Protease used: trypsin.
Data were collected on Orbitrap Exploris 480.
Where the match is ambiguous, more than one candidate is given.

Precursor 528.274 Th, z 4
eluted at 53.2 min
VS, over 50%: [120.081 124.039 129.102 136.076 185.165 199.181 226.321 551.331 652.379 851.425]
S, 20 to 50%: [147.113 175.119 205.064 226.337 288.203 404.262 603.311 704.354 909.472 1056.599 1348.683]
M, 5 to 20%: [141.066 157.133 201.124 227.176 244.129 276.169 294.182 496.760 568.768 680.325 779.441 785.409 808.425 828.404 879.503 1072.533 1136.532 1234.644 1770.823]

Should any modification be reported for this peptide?
None to report.

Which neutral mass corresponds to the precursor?
Neutral mass = 4 × (m/z − 1.00728) = 2109.067 Da.

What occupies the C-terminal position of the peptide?
It is lysine (K).

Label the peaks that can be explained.
  147.11 y1 +K
  294.18 y2 +F
  680.33 y5 +EEQ
  808.43 y6 +K
  909.47 y7 +T
  1072.53 y8 +Y
  828.40 y12^2+
  1770.82 y13 +D
  227.18 b2 +II
  129.10 y1-H2O
  276.17 y2-H2O
  199.18 a2
  120.08 imm F
  136.08 imm Y

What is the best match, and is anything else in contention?
IIIDKEYYYTKEEQFK
ID confidence: 99%
Likely co-fragmented peptide: VIDKDGIHNLENITFTKR/4 at m/z 529.04, with y1 175.12, y3 404.26, y4 551.33, y5 652.38, y7 879.50, b11 1234.64, b12 1348.68